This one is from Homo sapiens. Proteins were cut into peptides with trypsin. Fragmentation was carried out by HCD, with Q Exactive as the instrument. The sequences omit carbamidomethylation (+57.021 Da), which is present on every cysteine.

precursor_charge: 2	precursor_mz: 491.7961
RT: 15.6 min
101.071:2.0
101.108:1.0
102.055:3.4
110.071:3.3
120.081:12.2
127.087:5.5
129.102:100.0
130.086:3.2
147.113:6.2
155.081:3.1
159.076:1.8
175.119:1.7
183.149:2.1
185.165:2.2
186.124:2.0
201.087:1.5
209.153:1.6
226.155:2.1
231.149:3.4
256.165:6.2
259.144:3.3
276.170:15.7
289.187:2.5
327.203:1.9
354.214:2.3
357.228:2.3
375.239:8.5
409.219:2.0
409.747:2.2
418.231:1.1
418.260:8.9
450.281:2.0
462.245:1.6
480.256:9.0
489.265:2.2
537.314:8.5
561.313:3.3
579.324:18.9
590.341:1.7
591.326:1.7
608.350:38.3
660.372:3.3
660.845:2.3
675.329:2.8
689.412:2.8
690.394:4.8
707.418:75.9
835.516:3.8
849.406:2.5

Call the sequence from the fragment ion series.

The precursor ion at m/z 491.7961 carries charge 2+, so its neutral mass is 981.578 Da.

y series, read from the C-terminus, beginning at water plus a proton (19.018):
y1 147.113: +128.095 = K
y3 450.281: +303.168 = perhaps F + R (order unknown)
y4 537.314: +87.033 = S
y5 608.350: +71.036 = A
y6 707.418: +99.068 = V
y7 835.516: +128.098 = K
Intact peptide (MH+) less the final y ion: 147.07 = F

b series read N-terminus first; origin at a proton (1.007):
b2 276.170: +275.163 = perhaps F + K (order unknown)
b3 375.239: +99.069 = V

Combined: FKVAS[gap 303.168]K. These steps give only the mass of each gap.

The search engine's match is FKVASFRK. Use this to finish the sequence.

303.168 = FR (calculated 303.170)
Total: 981.576 Da calculated, 981.578 Da from the precursor.

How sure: 99%
Assigned peaks: 101.108 = imm. K; 120.081 = imm. F; 129.102 = y(1)-18; 130.086 = y(1)-17; 147.113 = y(1); 159.076 = AS internal; 259.144 = b(2)-17; 276.170 = b(2); 354.214 = y(6)^2+; 357.228 = b(3)-18; 375.239 = b(3); 409.747 = y(7)-17^2+; 418.260 = y(7)^2+; 450.281 = y(3); 462.245 = ASFR internal; 537.314 = y(4); 590.341 = y(5)-18; 591.326 = y(5)-17; 608.350 = y(5); 689.412 = y(6)-18; 690.394 = y(6)-17; 707.418 = y(6); 835.516 = y(7)